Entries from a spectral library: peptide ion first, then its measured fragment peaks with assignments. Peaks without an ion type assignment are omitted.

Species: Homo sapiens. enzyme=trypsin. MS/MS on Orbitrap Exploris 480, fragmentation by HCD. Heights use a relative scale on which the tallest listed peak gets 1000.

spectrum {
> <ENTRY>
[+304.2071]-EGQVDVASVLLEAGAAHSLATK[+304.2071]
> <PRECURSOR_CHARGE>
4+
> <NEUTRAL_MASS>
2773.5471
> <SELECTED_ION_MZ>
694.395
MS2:
833.432 1000 b5
619.337 631 b3
823.521 308 y5
1072.560 302 b8-H2O
451.320 290 y1
623.405 285 y3
110.071 275 imm H
215.103 236 int VD
552.367 236 y2
718.406 190 b4
736.489 182 y4
434.257 169 b1
187.108 155 int SV
932.501 122 b6
480.793 121 y6++
960.580 110 y6
491.278 100 b2
305.214 98 tag ion
736.923 89 y12++
615.859 85 y10++
680.382 76 y11++
471.788 66 y6-H2O++
209.103 65 int AH
793.465 62 y13++
199.180 61 int LL-CO
225.098 60 int HS
1003.540 58 b7
300.192 54 int SVL
671.375 52 y11-H2O++
580.342 50 y9++
1090.568 50 b8
516.311 49 y7++
227.175 49 int LL
1031.617 45 y7
591.342 44 y15+++
159.113 44 int SV-CO
805.513 40 y5-H2O
243.134 39 int LE
}
Certainty: 0.99